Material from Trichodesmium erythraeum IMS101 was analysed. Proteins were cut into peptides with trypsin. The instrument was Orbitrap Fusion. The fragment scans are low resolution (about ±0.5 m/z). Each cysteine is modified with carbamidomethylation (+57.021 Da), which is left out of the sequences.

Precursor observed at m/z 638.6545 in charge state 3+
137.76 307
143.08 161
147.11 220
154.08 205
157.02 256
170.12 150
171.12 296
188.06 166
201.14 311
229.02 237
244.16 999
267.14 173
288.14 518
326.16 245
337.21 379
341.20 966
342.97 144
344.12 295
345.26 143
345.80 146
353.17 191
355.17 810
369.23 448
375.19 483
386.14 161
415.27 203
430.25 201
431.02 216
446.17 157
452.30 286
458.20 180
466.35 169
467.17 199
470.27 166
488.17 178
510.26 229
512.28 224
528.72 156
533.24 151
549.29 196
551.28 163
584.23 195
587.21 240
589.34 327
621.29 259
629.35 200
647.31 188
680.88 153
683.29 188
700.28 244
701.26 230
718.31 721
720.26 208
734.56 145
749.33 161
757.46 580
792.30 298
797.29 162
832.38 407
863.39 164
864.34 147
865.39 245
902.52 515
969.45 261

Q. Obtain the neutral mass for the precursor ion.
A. 1912.942 Da, i.e. (m/z − 1.00728) × 3.

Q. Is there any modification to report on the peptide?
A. No, none.

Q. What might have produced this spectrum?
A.
#1 NTATAMGAFFAIETIMPK, near certain

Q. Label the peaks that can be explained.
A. 147.11 -> y1, 188.06 -> a2 or y3++, 244.16 -> y2, 375.19 -> y3, 470.27 -> y4-H2O, 488.17 -> y4, 533.24 -> b11-H2O++, 589.34 -> y5, 647.31 -> b7, 700.28 -> b8-H2O or y6-H2O, 718.31 -> b8 or y6, 865.39 -> b9, 902.52 -> y8

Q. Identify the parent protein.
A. Glutamate dehydrogenase (Tery_4311, Q10WR8), residues 185 to 202.

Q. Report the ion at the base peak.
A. The signal at m/z 244.16 is annotated y2: the last 2 residues (PK), charge 1+.